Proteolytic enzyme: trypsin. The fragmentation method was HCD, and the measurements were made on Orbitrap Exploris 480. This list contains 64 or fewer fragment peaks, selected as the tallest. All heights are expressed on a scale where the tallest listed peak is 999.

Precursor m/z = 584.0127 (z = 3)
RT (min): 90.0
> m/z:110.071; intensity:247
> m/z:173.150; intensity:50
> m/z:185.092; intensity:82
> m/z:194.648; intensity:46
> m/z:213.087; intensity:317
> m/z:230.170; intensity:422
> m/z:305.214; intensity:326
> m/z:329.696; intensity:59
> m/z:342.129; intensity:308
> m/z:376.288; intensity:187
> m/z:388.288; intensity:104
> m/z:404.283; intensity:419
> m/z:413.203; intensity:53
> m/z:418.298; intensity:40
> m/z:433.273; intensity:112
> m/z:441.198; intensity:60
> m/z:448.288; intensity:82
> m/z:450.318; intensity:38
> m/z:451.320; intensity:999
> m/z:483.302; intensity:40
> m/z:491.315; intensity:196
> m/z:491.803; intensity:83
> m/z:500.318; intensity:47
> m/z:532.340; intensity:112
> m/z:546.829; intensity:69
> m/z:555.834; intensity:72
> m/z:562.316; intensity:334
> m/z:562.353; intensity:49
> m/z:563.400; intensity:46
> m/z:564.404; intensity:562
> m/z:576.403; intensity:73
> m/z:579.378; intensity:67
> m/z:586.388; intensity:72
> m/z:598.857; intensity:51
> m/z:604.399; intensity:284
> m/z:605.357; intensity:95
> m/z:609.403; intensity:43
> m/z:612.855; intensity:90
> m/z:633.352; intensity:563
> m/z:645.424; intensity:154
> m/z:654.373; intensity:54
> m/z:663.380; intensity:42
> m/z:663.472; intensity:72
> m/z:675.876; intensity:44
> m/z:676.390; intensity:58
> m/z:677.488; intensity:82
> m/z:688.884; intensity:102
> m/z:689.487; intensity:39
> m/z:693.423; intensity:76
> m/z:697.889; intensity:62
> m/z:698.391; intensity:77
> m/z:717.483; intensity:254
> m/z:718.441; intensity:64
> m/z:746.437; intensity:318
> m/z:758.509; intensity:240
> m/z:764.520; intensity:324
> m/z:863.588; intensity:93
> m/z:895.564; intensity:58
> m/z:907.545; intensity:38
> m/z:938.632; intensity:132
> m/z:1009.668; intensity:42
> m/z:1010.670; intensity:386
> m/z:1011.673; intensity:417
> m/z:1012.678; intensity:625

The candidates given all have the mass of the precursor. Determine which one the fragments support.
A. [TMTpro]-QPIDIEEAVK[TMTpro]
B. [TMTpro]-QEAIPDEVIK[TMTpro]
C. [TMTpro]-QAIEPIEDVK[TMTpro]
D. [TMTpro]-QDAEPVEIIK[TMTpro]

B fits best.

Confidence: very strong
Fragment assignments: {"tag ion": 305.214, "internal PDE": 342.129, "b1": 433.273, "internal PDEV": 441.198, "y1": 451.320, "b2": 562.316, "y2": 564.404, "a3": 605.357, "b3": 633.352, "y3": 663.472, "a4": 718.441, "b4": 746.437, "y5": 907.545}